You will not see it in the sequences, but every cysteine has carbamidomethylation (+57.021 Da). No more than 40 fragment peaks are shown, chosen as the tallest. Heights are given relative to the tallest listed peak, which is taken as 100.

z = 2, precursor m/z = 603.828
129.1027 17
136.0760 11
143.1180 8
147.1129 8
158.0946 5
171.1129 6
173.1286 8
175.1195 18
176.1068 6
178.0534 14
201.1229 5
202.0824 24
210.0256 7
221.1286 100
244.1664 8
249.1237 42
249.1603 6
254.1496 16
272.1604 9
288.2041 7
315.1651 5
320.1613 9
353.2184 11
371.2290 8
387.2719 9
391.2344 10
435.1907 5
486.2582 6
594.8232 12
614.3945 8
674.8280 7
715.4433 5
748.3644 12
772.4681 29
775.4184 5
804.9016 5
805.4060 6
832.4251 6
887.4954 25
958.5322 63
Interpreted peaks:
221.1286,a2
958.5322,y9
249.1237,b2
772.4681,y7
887.4954,y8
175.1195,y1
594.8232,parent-H2O++
387.2719,y3
320.1613,b3
614.3945,y5
288.2041,y2
158.0946,y1-NH3
435.1907,b4
715.4433,y6
Match: TFADGTNIVIR
Match confidence: high
Mods: none
Chemical formula: C53H87N15O17
Matched intensity: 59%
Bond coverage: 8 of 10
Taxon: Dictyostelium discoideum
Measured neutral mass: 1205.641 Da
Order not fixed by the main ion series: T1-F2, N7-I8

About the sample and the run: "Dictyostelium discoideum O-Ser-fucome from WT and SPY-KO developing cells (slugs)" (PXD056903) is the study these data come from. Sample organism: Dictyostelium discoideum. Sample conditions: strain: AX3; genotype: wild type; treatment: immunoprecipitation with anti-O-Ser-fucose antibody; extract: anti-FOS immunoprecipitate. Digest: trypsin. Spectra were acquired by HCD fragmentation; the instrument was Q Exactive Plus.